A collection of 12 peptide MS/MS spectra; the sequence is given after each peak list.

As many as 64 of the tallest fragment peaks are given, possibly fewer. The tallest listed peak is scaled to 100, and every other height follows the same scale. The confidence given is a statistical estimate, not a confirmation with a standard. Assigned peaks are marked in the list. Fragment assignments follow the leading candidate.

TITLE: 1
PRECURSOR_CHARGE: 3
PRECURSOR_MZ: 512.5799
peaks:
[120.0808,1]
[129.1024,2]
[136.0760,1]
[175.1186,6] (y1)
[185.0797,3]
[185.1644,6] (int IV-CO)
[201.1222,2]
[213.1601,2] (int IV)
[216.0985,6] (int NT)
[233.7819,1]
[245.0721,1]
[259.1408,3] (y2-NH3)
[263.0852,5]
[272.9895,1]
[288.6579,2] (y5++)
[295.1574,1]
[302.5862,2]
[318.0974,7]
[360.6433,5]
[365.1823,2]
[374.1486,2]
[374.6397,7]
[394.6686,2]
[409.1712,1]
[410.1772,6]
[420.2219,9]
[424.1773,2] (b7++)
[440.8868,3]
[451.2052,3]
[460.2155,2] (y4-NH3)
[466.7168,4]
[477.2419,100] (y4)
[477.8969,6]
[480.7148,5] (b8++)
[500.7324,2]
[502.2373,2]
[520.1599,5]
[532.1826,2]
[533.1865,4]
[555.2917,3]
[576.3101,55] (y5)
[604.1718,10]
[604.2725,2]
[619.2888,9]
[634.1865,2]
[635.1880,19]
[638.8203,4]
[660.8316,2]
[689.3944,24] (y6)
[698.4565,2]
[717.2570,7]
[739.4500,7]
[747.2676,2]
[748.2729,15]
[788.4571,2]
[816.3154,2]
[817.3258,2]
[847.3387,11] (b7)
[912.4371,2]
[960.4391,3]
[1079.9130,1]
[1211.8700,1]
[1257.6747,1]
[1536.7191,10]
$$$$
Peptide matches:
1) ESDQRC[Carbamidomethyl]AIVSNTR (highly likely, 90%)
Mods: carbamidomethylation on C6
Theoretical neutral mass: 1534.7158 Da

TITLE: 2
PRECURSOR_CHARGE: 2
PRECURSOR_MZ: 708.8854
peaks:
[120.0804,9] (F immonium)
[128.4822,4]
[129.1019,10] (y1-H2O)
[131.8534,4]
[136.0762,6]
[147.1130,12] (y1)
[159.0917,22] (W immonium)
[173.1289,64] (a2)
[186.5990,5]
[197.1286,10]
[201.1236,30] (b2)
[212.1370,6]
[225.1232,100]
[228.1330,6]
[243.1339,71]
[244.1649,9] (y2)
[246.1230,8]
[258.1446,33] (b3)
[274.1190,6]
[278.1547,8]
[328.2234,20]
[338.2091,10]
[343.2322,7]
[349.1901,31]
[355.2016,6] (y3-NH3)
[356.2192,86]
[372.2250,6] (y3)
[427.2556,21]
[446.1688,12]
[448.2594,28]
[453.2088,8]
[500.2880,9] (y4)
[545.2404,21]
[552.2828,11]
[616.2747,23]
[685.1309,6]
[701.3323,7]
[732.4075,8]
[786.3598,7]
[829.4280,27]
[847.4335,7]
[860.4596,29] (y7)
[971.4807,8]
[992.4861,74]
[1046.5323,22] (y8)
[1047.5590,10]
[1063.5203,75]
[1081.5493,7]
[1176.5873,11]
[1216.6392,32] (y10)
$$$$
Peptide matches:
1) TVGLWNFVQQPK (almost certain, 99%)
Mods: none
Theoretical neutral mass: 1415.7561 Da

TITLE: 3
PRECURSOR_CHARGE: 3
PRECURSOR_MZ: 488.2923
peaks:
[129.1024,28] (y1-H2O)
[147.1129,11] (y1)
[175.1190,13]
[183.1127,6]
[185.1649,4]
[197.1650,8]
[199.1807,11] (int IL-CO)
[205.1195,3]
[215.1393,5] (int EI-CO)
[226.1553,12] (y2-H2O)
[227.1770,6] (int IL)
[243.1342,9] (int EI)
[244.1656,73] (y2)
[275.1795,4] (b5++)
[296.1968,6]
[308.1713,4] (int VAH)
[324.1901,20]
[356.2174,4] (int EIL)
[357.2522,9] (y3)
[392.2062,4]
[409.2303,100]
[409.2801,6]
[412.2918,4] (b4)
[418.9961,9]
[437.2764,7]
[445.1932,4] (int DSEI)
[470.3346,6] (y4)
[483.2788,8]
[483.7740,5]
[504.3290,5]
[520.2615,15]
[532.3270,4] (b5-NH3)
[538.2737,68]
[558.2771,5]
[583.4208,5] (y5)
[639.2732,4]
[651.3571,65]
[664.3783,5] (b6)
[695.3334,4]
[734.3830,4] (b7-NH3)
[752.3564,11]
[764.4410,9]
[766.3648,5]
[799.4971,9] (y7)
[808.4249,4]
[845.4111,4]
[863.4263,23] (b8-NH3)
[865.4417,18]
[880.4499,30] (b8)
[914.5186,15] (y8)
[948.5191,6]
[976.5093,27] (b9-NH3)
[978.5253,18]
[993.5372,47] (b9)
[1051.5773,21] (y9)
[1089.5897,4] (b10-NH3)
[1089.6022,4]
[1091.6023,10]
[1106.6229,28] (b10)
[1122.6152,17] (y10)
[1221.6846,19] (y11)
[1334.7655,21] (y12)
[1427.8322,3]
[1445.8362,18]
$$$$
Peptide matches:
1) KIVAHDSEILLPK (almost certain, 99%)
Mods: none
Theoretical neutral mass: 1461.8555 Da

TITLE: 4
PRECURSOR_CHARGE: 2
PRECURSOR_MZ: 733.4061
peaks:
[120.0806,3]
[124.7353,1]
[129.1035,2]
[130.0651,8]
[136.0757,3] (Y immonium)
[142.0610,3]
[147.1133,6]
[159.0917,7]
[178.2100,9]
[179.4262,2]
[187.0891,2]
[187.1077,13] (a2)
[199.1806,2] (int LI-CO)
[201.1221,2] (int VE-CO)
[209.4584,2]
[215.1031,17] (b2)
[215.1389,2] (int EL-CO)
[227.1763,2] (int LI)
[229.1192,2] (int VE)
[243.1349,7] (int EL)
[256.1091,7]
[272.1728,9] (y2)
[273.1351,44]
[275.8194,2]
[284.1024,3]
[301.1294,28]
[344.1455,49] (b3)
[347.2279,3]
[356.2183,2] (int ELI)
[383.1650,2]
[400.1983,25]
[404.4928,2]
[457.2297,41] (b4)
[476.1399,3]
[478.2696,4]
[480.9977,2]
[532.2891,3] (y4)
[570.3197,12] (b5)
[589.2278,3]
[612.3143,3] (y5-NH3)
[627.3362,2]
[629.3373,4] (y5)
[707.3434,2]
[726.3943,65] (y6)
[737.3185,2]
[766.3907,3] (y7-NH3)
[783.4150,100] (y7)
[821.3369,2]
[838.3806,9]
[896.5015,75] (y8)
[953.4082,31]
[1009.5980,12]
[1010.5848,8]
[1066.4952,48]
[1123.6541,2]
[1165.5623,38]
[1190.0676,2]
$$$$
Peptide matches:
1) DVELILGPPPYPR (almost certain, 99%)
Mods: none
Theoretical neutral mass: 1464.7977 Da

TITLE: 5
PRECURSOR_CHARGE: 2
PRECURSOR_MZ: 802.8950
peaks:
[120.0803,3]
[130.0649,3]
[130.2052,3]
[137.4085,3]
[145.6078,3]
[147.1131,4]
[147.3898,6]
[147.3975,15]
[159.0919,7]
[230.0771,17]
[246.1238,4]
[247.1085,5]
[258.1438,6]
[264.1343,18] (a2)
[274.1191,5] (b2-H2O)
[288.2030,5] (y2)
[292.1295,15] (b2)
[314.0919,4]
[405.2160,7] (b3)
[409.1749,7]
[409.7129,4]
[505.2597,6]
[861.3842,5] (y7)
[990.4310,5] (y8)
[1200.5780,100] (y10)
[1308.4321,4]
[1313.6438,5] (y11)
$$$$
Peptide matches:
1) QYIPLEVDDEDLR (highly likely, 90%)
Mods: none
Theoretical neutral mass: 1603.7730 Da

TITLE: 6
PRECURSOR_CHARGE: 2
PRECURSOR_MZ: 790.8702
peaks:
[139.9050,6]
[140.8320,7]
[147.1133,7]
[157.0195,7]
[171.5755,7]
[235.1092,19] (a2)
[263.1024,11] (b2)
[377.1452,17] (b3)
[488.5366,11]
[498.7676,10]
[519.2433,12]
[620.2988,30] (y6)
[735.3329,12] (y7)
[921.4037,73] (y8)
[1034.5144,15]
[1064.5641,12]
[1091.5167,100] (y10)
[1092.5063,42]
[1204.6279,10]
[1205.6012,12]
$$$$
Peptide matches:
1) DFNIGIWDTAGSER (almost certain, 99%)
Mods: none
Theoretical neutral mass: 1579.7267 Da

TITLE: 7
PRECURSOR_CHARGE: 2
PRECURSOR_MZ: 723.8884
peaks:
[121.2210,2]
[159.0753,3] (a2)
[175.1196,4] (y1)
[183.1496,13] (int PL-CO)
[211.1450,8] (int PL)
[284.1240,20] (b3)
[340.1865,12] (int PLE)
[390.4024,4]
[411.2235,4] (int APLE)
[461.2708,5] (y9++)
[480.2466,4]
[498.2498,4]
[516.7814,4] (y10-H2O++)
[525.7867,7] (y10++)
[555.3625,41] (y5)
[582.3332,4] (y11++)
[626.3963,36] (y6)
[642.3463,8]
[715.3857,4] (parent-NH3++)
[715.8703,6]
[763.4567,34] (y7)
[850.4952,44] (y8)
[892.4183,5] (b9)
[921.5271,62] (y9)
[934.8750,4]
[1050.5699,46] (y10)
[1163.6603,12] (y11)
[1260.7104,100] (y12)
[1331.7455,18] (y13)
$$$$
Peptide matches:
1) DAPLEASHAPVLAR (almost certain, 99%)
Mods: none
Theoretical neutral mass: 1445.7627 Da

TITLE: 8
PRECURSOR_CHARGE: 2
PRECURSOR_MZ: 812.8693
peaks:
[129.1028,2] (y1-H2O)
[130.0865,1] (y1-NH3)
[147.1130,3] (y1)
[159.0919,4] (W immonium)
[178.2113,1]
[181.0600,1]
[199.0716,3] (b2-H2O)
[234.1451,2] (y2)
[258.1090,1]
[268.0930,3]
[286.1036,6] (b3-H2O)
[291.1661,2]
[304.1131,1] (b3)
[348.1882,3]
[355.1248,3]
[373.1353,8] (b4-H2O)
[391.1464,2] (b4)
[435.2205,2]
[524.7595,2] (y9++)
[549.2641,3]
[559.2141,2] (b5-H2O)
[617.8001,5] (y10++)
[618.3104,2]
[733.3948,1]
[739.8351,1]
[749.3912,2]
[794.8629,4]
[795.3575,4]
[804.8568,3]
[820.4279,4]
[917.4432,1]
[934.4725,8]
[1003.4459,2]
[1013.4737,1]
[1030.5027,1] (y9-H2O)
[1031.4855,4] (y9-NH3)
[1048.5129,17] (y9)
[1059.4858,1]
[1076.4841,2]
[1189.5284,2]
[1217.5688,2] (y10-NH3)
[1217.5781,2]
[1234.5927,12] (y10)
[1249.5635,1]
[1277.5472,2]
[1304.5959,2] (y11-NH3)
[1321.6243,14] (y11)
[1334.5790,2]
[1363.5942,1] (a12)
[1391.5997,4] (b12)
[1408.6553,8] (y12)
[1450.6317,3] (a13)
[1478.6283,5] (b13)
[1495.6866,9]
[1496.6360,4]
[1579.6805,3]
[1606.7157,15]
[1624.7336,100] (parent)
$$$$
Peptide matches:
1) TDSSWQRNNNSTSK (highly likely, 90%)
Mods: none
Theoretical neutral mass: 1623.7237 Da

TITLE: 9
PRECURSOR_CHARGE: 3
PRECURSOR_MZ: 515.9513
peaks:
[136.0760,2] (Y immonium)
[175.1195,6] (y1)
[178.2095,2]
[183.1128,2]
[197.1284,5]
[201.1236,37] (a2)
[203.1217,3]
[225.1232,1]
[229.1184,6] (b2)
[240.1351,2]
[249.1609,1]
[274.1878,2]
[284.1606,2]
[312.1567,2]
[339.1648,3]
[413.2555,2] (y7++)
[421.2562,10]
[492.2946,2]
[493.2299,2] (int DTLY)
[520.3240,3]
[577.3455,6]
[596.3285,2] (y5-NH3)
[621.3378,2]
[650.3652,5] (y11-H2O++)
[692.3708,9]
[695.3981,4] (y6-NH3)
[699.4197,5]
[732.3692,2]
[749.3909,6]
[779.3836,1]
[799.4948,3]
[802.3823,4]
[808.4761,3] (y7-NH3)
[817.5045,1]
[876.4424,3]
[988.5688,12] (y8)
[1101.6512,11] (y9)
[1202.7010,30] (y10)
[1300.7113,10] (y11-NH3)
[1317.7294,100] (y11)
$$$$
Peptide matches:
1) DIDTLYIVARPNR (almost certain, 99%)
Mods: none
Theoretical neutral mass: 1544.8311 Da

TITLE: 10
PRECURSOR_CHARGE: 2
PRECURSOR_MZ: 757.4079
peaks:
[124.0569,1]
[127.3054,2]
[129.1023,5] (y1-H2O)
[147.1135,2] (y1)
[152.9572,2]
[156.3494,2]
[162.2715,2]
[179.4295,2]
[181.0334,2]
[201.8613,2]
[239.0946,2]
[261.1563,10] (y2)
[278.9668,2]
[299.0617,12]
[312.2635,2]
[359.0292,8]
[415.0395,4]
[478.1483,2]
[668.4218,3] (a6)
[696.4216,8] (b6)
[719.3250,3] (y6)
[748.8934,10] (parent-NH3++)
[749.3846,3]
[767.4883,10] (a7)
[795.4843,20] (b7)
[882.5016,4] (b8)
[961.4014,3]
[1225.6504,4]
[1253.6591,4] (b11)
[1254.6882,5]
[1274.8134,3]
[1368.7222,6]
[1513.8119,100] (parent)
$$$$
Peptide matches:
1) LRNQLAVSQNENK (highly likely, 90%)
Mods: none
Theoretical neutral mass: 1512.8009 Da

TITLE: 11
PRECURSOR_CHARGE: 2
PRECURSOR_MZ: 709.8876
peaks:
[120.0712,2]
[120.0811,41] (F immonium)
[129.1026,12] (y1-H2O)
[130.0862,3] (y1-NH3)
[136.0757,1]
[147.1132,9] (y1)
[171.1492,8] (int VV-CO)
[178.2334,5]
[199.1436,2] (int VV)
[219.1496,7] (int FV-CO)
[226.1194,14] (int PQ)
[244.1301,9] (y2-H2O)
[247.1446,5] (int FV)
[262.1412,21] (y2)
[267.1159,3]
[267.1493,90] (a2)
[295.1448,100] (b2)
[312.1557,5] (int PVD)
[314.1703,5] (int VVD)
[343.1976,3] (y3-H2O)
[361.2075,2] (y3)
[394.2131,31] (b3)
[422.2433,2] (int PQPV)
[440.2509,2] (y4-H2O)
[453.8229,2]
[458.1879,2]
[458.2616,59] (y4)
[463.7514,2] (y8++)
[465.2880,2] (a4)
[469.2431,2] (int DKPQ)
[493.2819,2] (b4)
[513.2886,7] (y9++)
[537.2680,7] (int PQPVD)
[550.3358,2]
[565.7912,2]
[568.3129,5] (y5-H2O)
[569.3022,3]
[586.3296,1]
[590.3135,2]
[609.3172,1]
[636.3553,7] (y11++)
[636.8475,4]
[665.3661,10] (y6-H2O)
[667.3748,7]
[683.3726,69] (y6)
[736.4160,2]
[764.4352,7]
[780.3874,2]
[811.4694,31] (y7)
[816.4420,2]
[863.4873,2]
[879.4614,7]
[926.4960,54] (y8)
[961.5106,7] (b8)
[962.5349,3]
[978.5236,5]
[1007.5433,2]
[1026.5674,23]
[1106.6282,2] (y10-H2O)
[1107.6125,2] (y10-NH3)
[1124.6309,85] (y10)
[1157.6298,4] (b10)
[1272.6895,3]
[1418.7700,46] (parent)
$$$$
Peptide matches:
1) FFVVDKPQPVDK (almost certain, 99%)
Mods: none
Theoretical neutral mass: 1417.7606 Da

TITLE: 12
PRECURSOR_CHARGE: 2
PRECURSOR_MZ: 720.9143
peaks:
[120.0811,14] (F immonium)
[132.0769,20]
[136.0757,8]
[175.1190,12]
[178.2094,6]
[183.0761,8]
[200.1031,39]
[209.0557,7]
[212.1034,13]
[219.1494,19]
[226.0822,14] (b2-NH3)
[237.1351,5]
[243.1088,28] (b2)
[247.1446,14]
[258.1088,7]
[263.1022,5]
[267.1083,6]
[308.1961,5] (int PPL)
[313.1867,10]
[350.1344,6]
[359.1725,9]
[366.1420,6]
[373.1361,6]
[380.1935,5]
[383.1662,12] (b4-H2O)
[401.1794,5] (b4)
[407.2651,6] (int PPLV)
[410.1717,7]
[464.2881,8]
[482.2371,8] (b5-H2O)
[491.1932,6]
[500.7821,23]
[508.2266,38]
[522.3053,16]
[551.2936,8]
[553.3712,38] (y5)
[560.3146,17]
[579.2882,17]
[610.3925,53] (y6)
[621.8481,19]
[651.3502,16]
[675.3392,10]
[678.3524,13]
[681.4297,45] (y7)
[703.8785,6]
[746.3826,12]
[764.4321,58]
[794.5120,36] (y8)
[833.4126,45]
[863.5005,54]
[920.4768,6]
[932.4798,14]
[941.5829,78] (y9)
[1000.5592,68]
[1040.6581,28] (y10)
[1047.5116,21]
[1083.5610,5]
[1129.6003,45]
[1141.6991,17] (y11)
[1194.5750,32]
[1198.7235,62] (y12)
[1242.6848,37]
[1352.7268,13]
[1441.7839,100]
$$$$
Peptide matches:
1) NQGTVFLAGPPLVK (almost certain, 99%)
Mods: none
Theoretical neutral mass: 1439.8136 Da

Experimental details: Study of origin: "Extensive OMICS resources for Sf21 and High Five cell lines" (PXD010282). The study covers Spodoptera frugiperda and Trichoplusia ni. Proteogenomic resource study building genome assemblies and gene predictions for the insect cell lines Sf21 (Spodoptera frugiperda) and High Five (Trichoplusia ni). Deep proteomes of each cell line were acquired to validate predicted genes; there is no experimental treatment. Digest: trypsin. The peak lists were processed by MaxQuant, which moves fragments of known charge to their 1+ m/z.